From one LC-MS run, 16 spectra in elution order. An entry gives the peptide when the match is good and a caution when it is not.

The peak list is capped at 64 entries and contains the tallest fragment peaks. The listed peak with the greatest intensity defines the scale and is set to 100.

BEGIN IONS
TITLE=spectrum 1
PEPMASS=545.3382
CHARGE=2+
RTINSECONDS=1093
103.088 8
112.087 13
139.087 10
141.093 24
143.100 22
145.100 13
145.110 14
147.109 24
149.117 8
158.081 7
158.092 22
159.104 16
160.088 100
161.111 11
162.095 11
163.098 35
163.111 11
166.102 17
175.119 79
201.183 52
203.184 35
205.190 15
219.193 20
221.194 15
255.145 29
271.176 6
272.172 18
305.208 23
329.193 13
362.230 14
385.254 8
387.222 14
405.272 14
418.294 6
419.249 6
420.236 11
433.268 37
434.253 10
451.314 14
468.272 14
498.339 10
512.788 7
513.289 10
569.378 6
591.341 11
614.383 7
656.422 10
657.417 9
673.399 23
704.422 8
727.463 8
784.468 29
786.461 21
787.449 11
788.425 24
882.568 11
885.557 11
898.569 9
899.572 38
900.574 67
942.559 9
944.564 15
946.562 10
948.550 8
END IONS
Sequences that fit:
1) [iTRAQ8plex]-QSAILPR as its M+1 isotope | almost certain, 99%
Mods: an iTRAQ 8-plex tag on the N-terminus; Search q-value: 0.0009; From protein: Six-hairpin glycosidase-like (MAE_22820, B0JG99)
Matched peaks: y1 (175.119), b1 (433.268), y2-NH3 (255.145), y1-NH3 (158.092), y2 (272.172), a1 (405.272), Imm-R-NH3 (112.087), b3 (591.341), y4 (498.339), y3 (385.254), b4 (704.422), y5 (569.378)

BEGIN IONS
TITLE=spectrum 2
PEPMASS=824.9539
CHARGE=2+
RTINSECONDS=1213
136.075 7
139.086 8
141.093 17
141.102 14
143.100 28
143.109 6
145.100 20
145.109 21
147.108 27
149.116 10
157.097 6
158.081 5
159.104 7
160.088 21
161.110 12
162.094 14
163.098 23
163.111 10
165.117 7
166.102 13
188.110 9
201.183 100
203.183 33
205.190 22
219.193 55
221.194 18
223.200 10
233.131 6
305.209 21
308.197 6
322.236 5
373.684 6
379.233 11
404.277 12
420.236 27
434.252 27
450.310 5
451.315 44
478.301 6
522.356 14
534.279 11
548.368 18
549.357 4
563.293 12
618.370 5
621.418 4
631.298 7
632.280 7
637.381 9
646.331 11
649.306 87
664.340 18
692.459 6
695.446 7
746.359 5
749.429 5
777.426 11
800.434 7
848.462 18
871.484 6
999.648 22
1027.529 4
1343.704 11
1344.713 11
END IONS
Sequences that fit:
1) [iTRAQ8plex]-EETIAYGEK[iTRAQ8plex] as its M+1 isotope | almost certain, 99%
Mods: an iTRAQ 8-plex tag on the N-terminus and an iTRAQ 8-plex tag on K9; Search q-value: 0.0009; From protein: Argininosuccinate synthase (argG, B0JM14)
Matched peaks: y1 (451.315), b1 (434.252), cleaved tag (305.209), b3 (664.340), b5 (848.462), b2 (563.293), b4 (777.426), b3-H2O (646.331), y3 (637.381), Imm-Y (136.075), y4 (800.434), y5 (871.484), a4 (749.429)

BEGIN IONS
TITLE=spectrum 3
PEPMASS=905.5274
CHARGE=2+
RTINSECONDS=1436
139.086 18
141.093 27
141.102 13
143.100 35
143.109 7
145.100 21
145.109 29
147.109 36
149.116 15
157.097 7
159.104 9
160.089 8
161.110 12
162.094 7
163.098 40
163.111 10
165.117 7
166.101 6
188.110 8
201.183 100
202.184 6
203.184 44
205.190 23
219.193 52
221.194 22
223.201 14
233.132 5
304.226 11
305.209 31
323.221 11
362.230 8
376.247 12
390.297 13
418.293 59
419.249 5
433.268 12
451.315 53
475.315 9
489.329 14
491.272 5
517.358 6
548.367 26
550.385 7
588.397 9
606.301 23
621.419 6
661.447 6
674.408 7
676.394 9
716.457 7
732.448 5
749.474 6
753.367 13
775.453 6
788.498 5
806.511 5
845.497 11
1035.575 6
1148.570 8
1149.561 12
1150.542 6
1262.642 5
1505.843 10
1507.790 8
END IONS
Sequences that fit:
1) [iTRAQ8plex]-LGLQETN[Deamidated]QGLK[iTRAQ8plex] | more likely than not, 75%
2) [iTRAQ8plex]-LGLQETNQGLK[iTRAQ8plex] as its M+1 isotope | less likely, 15%
The 1 Da shift has two readings: isotope or deamidation.
From protein: Uncharacterized protein (MAE_24250, B0JH95)
Matched peaks for the leading candidate: b1 (418.293), y1 (451.315), cleaved tag (305.209), a1 (390.297), b5 (845.497), b2 (475.315), b3 (588.397), b4 (716.457), y4 (749.474), y3 (621.419), y4-NH3 (732.448)

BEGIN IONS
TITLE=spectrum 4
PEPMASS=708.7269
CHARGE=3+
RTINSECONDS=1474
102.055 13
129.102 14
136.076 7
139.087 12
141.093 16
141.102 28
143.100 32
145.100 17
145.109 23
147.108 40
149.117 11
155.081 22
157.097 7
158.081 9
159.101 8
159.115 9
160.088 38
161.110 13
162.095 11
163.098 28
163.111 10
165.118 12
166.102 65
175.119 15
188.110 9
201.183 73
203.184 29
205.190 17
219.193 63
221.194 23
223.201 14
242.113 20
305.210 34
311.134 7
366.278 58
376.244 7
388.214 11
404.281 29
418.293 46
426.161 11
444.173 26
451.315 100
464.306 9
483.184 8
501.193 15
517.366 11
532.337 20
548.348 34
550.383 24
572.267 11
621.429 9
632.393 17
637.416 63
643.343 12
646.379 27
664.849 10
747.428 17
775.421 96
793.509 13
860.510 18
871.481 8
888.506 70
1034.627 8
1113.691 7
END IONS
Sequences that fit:
1) [iTRAQ8plex]-LNNELPGSSN[Deamidated]GVSVK[iTRAQ8plex] | highly likely, 85%
Mods: an iTRAQ 8-plex tag on the N-terminus, deamidation on N10 and an iTRAQ 8-plex tag on K15; Mass error: -4.5 ppm; From protein: Phycobiliprotein ApcE (apcE, B0JW16)
Matched peaks: y1 (451.315), b4 (775.421), b5 (888.506), y3 (637.416), b1 (418.293), cleaved tag (305.210), b3 (646.379), PGSSN[Deamidated] internal (444.173), y2 (550.383), b2 (532.337), PGS internal (242.113), a5 (860.510), a4 (747.428), PGSSN[Deamidated]G internal (501.193), Imm-E (102.055), y5 (793.509), b5-NH3 (871.481)

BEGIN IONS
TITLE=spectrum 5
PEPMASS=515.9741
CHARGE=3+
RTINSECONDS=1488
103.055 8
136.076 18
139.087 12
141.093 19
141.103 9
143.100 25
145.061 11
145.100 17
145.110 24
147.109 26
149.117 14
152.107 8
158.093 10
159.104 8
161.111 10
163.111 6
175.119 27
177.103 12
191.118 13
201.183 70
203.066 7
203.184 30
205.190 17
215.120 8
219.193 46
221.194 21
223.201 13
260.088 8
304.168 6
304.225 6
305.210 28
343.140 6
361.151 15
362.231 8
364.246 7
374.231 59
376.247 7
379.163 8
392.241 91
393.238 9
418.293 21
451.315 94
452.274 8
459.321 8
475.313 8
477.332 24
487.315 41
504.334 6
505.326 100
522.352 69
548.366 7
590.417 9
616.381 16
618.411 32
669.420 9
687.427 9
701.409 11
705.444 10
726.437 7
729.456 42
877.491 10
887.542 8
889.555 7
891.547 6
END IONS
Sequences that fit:
1) [iTRAQ8plex]-SIISN[Deamidated]GFAK[iTRAQ8plex] | almost certain, 98%
Mods: an iTRAQ 8-plex tag on the N-terminus, deamidation on N5 and an iTRAQ 8-plex tag on K9; Mass error: -1.2 ppm; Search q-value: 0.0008; From protein: Aminotransferase (aspC, B0JMS6)
Matched peaks: b2 (505.326), y1 (451.315), b1 (392.241), y2 (522.352), b2-H2O (487.315), b3 (618.411), cleaved tag (305.210), a2 (477.332), b6 (877.491), b4 (705.444), y3 (669.420), a3 (590.417), b4-H2O (687.427), SN[Deamidated]G internal (260.088), y4 (726.437), a1 (364.246)

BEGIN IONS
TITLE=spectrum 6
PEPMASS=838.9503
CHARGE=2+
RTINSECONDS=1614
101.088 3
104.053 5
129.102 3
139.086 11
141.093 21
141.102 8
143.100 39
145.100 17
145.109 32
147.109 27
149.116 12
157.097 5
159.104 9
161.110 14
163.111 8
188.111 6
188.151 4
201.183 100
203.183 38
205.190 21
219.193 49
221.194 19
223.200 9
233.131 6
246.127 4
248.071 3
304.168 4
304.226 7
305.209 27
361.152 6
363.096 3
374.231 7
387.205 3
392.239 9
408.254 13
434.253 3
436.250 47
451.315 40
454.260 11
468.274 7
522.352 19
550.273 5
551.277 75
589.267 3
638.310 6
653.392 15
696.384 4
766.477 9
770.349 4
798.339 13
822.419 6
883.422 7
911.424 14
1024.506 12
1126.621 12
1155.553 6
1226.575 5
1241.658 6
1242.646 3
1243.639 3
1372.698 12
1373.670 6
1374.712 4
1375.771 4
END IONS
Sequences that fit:
1) [iTRAQ8plex]-MN[Deamidated]SC[Carbamidomethyl]ILMAK[iTRAQ8plex] | almost certain, 99%
Mods: an iTRAQ 8-plex tag on the N-terminus, deamidation on N2, carbamidomethylation on C4 and an iTRAQ 8-plex tag on K9; Mass error: -3.6 ppm; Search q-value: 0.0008; From protein: Single-stranded DNA-binding protein (MAE_37950, B0JPP3)
Matched peaks: b2 (551.277), b1 (436.250), y1 (451.315), cleaved tag (305.209), y2 (522.352), y3 (653.392), b5 (911.424), b4 (798.339), a1 (408.254), y7 (1126.621), b6 (1024.506), y4 (766.477), a5 (883.422), b3 (638.310), y8 (1241.658), SC[Carbamidomethyl]I internal (361.152), b7 (1155.553), Imm-M (104.053), b8 (1226.575), a4 (770.349), N[Deamidated]SC[Carbamidomethyl] internal (363.096), C[Carbamidomethyl]IL internal (387.205)

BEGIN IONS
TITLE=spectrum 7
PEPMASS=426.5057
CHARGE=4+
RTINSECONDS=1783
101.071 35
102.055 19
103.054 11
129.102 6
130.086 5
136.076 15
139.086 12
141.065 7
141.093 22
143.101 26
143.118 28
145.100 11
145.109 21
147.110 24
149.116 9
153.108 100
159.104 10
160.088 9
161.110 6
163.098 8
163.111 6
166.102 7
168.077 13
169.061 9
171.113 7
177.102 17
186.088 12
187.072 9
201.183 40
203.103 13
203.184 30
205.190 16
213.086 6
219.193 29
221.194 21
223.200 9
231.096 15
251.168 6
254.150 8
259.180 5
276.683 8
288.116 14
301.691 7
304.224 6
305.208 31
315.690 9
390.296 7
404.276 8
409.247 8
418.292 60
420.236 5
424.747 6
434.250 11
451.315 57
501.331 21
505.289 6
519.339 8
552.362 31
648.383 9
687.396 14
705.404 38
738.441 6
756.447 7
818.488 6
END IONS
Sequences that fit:
1) [iTRAQ8plex]-LTEGIQGFTK[iTRAQ8plex] as its M+1 isotope | almost certain, 99%
Mods: an iTRAQ 8-plex tag on the N-terminus and an iTRAQ 8-plex tag on K10; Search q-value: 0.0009; From protein: Transaldolase (tal, B0JSK1)
Matched peaks: b1 (418.292), y1 (451.315), b4 (705.404), Imm-Q (101.071), y2 (552.362), cleaved tag (305.208), b2-H2O (501.331), Imm-E (102.055), b4-H2O (687.396), TEG internal (288.116), y5-NH3++ (434.250), b3 (648.383), y2++ (276.683), b2 (519.339), y4 (756.447), a1 (390.296), y4-H2O (738.441), b5 (818.488)

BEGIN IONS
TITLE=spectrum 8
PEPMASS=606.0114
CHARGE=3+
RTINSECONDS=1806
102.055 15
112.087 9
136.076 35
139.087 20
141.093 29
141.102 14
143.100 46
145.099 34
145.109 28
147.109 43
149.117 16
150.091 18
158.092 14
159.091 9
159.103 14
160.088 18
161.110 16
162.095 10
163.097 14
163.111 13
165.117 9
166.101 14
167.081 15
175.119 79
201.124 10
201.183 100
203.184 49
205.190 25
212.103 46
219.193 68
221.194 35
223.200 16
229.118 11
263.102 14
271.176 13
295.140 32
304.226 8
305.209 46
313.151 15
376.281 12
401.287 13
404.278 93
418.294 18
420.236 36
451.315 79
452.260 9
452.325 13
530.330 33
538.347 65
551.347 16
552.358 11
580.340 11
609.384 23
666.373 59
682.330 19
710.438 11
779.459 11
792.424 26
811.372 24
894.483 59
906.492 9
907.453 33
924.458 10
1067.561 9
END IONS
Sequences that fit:
1) [iTRAQ8plex]-VFDLDPNTASK[iTRAQ8plex] as its M+1 isotope | almost certain, 98%
Mods: an iTRAQ 8-plex tag on the N-terminus and an iTRAQ 8-plex tag on K11; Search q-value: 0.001; From protein: Heat shock protein DnaJ-like (MAE_24530, B0JHC3)
Matched peaks: b1 (404.278), y1 (451.315), y2 (538.347), b3 (666.373), b5 (894.483), cleaved tag (305.209), PNT-H2O internal (295.140), y3 (609.384), b2 (551.347), PNT internal (313.151), a1 (376.281), y4 (710.438), b4 (779.459), y6-H2O++ (452.260)

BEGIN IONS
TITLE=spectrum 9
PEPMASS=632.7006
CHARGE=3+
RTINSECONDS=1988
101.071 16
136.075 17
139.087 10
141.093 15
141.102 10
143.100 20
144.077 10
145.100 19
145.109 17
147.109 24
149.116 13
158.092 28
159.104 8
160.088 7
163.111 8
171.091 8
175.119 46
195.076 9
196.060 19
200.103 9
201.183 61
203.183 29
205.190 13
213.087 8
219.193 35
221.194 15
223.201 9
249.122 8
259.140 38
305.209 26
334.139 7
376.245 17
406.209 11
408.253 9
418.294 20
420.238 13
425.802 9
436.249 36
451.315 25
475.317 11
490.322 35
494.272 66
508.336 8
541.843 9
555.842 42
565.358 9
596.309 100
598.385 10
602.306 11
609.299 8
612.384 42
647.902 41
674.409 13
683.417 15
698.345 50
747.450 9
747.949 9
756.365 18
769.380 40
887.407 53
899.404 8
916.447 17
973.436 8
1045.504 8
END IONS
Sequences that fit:
1) [iTRAQ8plex]-LK[iTRAQ8plex]EMLAAQATNP as its M+1 isotope | almost certain, 98%
Mods: an iTRAQ 8-plex tag on the N-terminus and an iTRAQ 8-plex tag on K2; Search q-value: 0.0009; From protein: RNA-binding protein (MAE_02510, B0JM56)
Matched peaks: b4++ (555.842), b5++ (612.384), b6++ (647.902), b3++ (490.322), cleaved tag (305.209), b1 (418.294), y9 (916.447), Imm-Q (101.071), b7++ (683.417), b7-H2O++ (674.409), b2++ (425.802), b8++ isotope (747.949), b8++ (747.450), y2-NH3 (213.087), y10 (1045.504)

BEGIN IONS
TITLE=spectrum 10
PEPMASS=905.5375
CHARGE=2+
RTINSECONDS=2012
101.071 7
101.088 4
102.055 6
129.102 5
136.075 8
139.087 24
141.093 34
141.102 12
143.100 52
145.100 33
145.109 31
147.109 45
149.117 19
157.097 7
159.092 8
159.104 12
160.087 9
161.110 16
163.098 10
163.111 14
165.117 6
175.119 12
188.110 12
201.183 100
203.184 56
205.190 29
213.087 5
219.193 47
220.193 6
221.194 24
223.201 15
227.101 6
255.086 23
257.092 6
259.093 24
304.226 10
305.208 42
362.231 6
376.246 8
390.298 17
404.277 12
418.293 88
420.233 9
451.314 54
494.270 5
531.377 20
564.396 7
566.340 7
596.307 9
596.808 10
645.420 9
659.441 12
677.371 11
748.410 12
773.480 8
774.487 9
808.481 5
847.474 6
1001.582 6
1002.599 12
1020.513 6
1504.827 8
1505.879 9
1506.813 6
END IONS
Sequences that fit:
1) [iTRAQ8plex]-LLQLQIDDDK[iTRAQ8plex] as its M+1 isotope | almost certain, 98%
Mods: an iTRAQ 8-plex tag on the N-terminus and an iTRAQ 8-plex tag on K10; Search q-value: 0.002; From protein: DUF2993 domain-containing protein (MAE_07750, B0JQD8)
Matched peaks: b1 (418.293), y1 (451.314), cleaved tag (305.208), b2 (531.377), a1 (390.298), Imm-Q (101.071), y2 (566.340), y6-NH3 (1020.513)

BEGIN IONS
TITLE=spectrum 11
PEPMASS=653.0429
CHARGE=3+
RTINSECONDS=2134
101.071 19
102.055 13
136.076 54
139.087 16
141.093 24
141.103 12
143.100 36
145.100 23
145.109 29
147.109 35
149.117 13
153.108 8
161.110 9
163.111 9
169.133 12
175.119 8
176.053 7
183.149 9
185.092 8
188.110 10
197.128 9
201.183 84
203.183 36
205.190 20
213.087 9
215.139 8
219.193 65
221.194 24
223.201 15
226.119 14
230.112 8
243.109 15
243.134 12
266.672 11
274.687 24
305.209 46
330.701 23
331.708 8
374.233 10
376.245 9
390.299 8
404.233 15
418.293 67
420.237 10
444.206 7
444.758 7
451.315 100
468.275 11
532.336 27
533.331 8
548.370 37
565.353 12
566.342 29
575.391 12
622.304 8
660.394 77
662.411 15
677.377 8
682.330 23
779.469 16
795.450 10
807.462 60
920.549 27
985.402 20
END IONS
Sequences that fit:
1) [iTRAQ8plex]-INQFILETQN[Deamidated]K[iTRAQ8plex] | highly likely, 95%
2) [iTRAQ8plex]-INQFILETQ[Deamidated]NK[iTRAQ8plex] | less likely, 5%
Too few site-determining ions to place the modification firmly.
Mods: an iTRAQ 8-plex tag on the N-terminus, deamidation on N10 and an iTRAQ 8-plex tag on K11; Mass error: -3.7 ppm; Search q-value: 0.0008; From protein: Uncharacterized protein (MAE_03400, B0JMZ8)
Matched peaks for the leading candidate: y1 (451.315), b3 (660.394), b1 (418.293), b4 (807.462), cleaved tag (305.209), y2 (566.342), b5 (920.549), b2 (532.336), Imm-Q (101.071), a4 (779.469), Imm-E (102.055), y4 (795.450), y3-NH3 (677.377), a1 (390.299)

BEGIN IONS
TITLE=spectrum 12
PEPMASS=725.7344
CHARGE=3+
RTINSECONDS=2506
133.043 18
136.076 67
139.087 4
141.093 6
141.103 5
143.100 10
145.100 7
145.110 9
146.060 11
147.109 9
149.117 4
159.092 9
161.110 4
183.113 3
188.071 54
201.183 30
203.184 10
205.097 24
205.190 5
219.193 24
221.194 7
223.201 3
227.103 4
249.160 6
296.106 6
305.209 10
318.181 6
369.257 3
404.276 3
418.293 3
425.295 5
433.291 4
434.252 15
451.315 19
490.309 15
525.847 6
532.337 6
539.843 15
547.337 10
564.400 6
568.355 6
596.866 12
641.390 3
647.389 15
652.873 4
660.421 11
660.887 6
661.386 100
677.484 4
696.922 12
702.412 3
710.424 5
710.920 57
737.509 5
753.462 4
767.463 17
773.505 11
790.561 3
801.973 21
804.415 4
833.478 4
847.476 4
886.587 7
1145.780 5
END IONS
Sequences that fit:
1) [iTRAQ8plex]-K[iTRAQ8plex]QNVGGEVLC[Carbamidomethyl]YIW as its M+1 isotope | almost certain, 99%
Mods: an iTRAQ 8-plex tag on the N-terminus, an iTRAQ 8-plex tag on K1 and carbamidomethylation on C10; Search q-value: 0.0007; From protein: Small ribosomal subunit protein uS8 (rpsH, B0JHZ0)
Matched peaks: b7++ (661.386), Imm-Y (136.076), b8++ (710.920), y1 (205.097), Imm-C(cam) (133.043), b9++ (767.463), b4++ (539.843), b3++ (490.309), b6++ (596.866), cleaved tag (305.209), Imm-W (159.092), b5++ (568.355), y2 (318.181), b1 (737.509), b2++ (433.291), b7-NH3++ (652.873), b10++ (847.476), b1++ (369.257), b8-NH3++ (702.412)

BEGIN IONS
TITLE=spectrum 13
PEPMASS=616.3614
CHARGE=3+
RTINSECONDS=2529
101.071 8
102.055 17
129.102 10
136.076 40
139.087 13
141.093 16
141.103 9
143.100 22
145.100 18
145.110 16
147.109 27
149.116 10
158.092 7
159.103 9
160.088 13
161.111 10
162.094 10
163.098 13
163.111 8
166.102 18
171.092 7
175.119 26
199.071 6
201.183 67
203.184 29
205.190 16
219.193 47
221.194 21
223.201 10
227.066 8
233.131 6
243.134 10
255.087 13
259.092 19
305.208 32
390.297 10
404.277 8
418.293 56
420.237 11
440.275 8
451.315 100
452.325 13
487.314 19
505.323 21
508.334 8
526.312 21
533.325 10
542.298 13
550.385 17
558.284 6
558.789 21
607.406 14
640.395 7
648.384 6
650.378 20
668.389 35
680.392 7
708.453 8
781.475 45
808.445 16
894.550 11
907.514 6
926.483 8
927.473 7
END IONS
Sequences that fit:
1) [iTRAQ8plex]-LSYLLEDTGVK[iTRAQ8plex] as its M+1 isotope | almost certain, 99%
Mods: an iTRAQ 8-plex tag on the N-terminus and an iTRAQ 8-plex tag on K11; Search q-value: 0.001; From protein: McyA protein (mcyA, B0JPV5)
Matched peaks: y1 (451.315), b1 (418.293), b4 (781.475), Imm-Y (136.076), b3 (668.389), b2 (505.323), b3-H2O (650.378), b2-H2O (487.314), Imm-E (102.055), y2 (550.385), y3 (607.406), b5 (894.550), a1 (390.297), y4 (708.453), a3 (640.395)

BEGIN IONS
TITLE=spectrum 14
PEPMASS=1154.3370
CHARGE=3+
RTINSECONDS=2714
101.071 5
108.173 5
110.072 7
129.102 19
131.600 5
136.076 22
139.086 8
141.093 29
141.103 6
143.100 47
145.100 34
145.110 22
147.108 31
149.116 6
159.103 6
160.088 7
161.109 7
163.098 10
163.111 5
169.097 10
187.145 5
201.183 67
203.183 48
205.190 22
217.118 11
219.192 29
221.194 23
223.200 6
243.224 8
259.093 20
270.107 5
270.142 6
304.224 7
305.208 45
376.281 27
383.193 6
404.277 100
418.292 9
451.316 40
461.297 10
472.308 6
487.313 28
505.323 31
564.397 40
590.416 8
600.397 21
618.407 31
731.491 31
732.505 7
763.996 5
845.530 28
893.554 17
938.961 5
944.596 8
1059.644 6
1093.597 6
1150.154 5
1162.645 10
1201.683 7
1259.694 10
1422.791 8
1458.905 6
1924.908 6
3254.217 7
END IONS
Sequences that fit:
1) [iTRAQ8plex]-VTILNVNDLAQAVRPIYLPGDTLDLK[iTRAQ8plex] as its M+1 isotope | about even, 55%
2) [iTRAQ8plex]-VTILNVN[Deamidated]DLAQAVRPIYLPGDTLDLK[iTRAQ8plex] | less likely, 30%
The 1 Da shift has two readings: isotope or deamidation.
From protein: PIN domain-containing protein (ycf81, B0JFX6)
Matched peaks for the leading candidate: b1 (404.277), cleaved tag (305.208), y2 (564.397), y1 (451.316), b3 (618.407), b4 (731.491), b2 (505.323), b5 (845.530), b2-H2O (487.313), a1 (376.281), Imm-Y (136.076), b3-H2O (600.397), y5 (893.554), y8 (1162.645), a3 (590.416), b6 (944.596), y19++ (1201.683), PGD internal (270.107), Imm-Q (101.071)

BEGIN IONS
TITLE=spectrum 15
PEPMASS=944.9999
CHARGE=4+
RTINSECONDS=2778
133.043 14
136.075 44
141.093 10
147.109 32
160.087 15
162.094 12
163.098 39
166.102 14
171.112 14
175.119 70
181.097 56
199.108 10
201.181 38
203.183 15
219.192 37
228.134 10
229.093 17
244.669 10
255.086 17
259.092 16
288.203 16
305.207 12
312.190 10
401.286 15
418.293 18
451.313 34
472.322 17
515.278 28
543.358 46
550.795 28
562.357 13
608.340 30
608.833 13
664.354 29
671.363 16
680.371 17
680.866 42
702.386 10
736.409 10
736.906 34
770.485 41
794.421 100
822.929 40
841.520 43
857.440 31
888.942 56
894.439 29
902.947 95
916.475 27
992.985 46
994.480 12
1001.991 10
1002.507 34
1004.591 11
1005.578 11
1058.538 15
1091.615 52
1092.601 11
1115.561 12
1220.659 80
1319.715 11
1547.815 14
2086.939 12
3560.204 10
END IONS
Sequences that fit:
1) [iTRAQ8plex]-TRPPYPAQSGLDGC[Carbamidomethyl]PTLINNVESYANIAAIIR as its M+1 isotope | almost certain, 98%
Mods: an iTRAQ 8-plex tag on the N-terminus and carbamidomethylation on C14; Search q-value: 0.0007; From protein: Bidirectional hydrogenase diaphorase subunit (hoxF, B0JFG9)
Matched peaks: b12++ (794.421), b14++ (902.947), y11 (1220.659), y1 (175.119), PT-H2O internal (181.097), y10 (1091.615), y5 (543.358), b16-H2O++ (992.985), Imm-Y (136.075), y8 (841.520), y7 (770.485), b13++ (822.929), b11++ (736.906), b8++ (608.340), b14-NH3++ (894.439), b10++ (680.371), NN internal (229.093), y4 (472.322), b10-H2O++ (671.363), y2 (288.203), b17++ (1058.538), y3 (401.286), Imm-C(cam) (133.043), GL internal (171.112), y14 (1547.815), b2 (562.357), y9 (1004.591), y12 (1319.715), b16++ (1001.991), PT internal (199.108), IN internal (228.134), PTL internal (312.190)

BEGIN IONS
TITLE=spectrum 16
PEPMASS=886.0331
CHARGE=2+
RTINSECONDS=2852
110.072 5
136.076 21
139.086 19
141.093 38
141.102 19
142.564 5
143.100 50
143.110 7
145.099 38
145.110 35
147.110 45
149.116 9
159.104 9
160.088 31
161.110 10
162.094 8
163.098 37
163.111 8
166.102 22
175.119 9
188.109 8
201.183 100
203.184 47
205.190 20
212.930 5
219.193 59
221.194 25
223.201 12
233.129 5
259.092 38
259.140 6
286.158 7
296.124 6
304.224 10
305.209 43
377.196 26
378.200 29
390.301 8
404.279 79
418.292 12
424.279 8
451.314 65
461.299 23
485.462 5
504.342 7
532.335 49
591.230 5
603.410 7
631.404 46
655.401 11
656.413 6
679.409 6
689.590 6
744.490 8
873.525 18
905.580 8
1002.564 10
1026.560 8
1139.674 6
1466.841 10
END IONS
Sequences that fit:
1) [iTRAQ8plex]-VGAVIEELGFK[iTRAQ8plex] as its M+1 isotope | almost certain, 99%
Mods: an iTRAQ 8-plex tag on the N-terminus and an iTRAQ 8-plex tag on K11; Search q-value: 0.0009; From protein: 1-deoxy-D-xylulose-5-phosphate synthase (dxs, B0JL88)
Matched peaks: b1 (404.279), y1 (451.314), b3 (532.335), b4 (631.404), cleaved tag (305.209), b2 (461.299), b6 (873.525), y3 (655.401), b7 (1002.564), b5 (744.490), y6 (1026.560), a3 (504.342), a4 (603.410)

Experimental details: The analysed material came from Microcystis aeruginosa. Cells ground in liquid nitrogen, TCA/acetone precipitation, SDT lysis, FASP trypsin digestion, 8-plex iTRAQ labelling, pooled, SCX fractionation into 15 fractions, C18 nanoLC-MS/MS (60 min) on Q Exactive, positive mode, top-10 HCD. Sample details: strain: FACHB-905; material: cells; medium: BG-11 with varied phosphorus; time: 7 days; mixed conditions: phosphorus 5.4 mg/L (2 replicates), 0.054 mg/L (3 replicates), 0 mg/L (3 replicates); fraction: SCX fraction 6. Digestion protease: trypsin. Instrument: Q Exactive HF (fragmentation by HCD).